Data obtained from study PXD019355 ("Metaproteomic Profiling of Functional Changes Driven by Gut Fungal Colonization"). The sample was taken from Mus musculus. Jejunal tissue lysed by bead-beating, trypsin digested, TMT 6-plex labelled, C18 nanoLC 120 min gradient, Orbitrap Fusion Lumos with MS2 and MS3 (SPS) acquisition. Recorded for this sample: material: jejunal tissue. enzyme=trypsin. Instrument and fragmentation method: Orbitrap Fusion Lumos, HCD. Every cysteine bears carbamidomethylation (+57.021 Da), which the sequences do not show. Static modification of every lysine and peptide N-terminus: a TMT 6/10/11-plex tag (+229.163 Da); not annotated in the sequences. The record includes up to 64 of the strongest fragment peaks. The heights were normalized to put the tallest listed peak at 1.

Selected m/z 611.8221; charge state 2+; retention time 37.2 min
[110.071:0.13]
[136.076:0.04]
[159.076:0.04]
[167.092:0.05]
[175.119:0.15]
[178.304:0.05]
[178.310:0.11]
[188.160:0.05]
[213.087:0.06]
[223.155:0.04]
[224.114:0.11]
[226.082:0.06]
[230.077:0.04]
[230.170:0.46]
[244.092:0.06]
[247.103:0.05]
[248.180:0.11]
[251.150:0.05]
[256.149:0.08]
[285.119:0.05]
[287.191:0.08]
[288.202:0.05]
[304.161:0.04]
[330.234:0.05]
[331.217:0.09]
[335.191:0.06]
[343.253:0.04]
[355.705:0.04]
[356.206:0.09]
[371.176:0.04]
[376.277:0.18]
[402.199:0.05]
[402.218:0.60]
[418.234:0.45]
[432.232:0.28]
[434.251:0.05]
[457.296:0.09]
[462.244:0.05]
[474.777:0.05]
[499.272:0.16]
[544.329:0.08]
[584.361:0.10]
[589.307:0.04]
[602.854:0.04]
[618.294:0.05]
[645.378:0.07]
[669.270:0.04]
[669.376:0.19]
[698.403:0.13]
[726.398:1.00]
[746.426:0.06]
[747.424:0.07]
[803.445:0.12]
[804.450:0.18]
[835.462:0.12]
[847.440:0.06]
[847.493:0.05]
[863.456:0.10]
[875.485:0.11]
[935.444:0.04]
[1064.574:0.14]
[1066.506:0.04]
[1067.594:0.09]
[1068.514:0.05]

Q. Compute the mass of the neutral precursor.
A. Mass (neutral) 1221.630 Da, computed as (m/z − 1.00728) × 2.

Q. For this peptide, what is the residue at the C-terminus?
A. N, asparagine.

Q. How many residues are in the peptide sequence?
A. 10 residues in total.

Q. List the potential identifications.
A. GDPIGGHINN
Assignment confidence: 99%

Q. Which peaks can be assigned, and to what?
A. b6 at 726.398; b2 at 402.218; tag ion at 230.170; b7²⁺ at 432.232; b5 at 669.376; b3 at 499.272; Imm-H at 110.071; a6 at 698.403; a7 at 835.462; b7 at 863.456; b1 at 287.191; int PIGGH at 462.244; y2 at 247.103; y2-NH3 at 230.077

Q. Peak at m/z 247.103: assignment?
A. m/z: 247.103 | Ion: y2 | Description: the last 2 residues (NN), charge 1+

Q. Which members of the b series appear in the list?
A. b1, b2, b3, b5, b6 and b7.